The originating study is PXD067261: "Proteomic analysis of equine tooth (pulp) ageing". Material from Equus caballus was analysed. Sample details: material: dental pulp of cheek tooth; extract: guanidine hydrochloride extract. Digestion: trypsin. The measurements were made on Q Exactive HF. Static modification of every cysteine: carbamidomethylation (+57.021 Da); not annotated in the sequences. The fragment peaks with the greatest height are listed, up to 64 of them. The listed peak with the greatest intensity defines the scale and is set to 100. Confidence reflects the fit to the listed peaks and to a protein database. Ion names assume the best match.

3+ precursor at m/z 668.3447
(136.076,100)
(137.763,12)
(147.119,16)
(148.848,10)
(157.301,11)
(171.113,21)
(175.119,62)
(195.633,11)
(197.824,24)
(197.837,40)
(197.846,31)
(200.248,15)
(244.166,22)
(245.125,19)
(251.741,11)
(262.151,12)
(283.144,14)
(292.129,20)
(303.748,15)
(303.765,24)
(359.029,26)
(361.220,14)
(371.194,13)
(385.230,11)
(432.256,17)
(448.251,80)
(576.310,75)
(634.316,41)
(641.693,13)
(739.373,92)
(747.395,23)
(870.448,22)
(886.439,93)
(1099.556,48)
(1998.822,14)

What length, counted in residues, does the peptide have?
Length: 18 residues.

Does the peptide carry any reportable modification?
Negative.

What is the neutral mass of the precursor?
2002.012 Da; that is (m/z − 1.00728) times 3.

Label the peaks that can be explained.
- imm Y, 136.08
- y7, 886.44
- y6, 739.37
- y4, 448.25
- y5, 576.31
- y1, 175.12
- y10, 1099.56
- b2, 171.11
- int. YQ, 292.13
- y2-NH3, 245.13
- y3, 361.22
- int. QEL, 371.19
- y2, 262.15

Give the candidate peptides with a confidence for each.
VASYQELLGGVFYQSVSR
Reliability: high
Runners-up: none found